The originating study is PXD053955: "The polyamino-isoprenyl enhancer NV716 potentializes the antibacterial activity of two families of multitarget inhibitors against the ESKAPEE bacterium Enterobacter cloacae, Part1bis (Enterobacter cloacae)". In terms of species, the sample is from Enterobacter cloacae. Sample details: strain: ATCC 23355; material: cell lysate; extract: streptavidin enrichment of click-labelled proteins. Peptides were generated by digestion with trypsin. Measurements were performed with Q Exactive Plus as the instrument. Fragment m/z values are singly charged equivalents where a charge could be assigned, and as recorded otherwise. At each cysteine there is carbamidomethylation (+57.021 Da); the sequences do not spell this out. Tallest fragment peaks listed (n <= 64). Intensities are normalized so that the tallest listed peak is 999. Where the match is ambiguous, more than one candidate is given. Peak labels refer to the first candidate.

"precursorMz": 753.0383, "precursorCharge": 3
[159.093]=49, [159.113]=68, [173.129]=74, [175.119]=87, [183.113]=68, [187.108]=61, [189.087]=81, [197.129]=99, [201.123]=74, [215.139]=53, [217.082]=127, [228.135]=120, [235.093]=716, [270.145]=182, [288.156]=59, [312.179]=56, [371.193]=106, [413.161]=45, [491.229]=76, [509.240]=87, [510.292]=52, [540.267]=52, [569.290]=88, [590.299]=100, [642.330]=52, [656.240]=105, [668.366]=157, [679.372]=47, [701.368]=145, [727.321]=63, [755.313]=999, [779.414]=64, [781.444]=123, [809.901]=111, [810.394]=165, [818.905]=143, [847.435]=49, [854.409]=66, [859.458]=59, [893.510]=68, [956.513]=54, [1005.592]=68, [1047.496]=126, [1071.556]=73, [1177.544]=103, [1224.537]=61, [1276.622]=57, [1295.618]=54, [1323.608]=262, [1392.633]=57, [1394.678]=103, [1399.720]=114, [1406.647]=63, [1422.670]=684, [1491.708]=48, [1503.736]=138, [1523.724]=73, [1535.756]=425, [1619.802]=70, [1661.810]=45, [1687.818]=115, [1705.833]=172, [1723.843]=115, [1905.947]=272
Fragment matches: y2 +SE (235.09), b4 (413.16), b6 +QD (656.24), b7 +V (755.31), b11 (1224.54), b12 +V (1323.61), b13 +V (1422.67), b14 +I (1535.76), b15^2+ +T (818.91), b16 +S (1723.84), y2-18 (217.08), b15-18^2+ (809.90), b15-17^2+ (810.39), b16-18 (1705.83), b18-18 (1905.95), a7 (727.32), a13 (1394.68), internal-SV-28 (159.11), internal-VT-28 (173.13), internal-VT-18 (183.11), internal-SV (187.11), internal-TS (189.09), internal-VP (197.13), internal-VT (201.12), internal-IT (215.14), internal-TSV-18 (270.15), internal-TSV (288.16), internal-PKEDV (569.29), internal-PKEDVV (668.37)
Assignment: SGMHQDVPKEDVVITSVTVSE
Confidence in the match: 0.99
Modifications: none; Formula: C95H157N25O36S; Theoretical neutral mass: 2256.0944 Da; Precursor mass error: -0.6 ppm; Share of listed intensity explained: 67%; Bonds covered: 10 of 20; Residues the ladder does not order: S1-H4, Q5-D6, P8-D11, V17-V19, S20-E21